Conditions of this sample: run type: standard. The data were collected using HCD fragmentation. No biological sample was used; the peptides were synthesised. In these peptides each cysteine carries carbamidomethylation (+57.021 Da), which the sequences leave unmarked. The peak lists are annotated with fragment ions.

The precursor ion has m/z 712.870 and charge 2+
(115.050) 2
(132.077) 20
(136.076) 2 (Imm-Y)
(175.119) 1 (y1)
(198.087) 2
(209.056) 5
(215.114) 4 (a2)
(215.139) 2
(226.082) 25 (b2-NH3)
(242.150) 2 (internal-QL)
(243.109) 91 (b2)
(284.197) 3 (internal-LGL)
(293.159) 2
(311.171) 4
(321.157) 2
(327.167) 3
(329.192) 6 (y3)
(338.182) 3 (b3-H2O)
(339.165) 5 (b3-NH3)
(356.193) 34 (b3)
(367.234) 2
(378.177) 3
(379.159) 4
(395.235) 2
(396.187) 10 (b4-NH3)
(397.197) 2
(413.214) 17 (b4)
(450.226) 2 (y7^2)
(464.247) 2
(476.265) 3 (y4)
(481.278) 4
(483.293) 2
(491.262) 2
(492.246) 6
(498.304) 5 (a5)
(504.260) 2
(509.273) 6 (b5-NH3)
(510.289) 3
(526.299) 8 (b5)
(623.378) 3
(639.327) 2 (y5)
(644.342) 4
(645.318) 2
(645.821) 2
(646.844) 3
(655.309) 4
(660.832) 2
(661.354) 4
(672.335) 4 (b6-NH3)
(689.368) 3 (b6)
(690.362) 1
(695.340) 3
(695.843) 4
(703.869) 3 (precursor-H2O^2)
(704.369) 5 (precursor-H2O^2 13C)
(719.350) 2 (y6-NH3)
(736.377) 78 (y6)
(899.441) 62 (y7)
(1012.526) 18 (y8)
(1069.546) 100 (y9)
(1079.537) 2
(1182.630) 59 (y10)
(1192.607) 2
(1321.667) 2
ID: NQLGLYPYFGPR
Probability correct: 0.99
Molecular formula: C68H97N17O17; Calculated monoisotopic mass: 1423.7248 Da; Intensity explained: 84%; Cleavages seen: 9 of 11; Order taken from the database: N1-Q2, G10-P11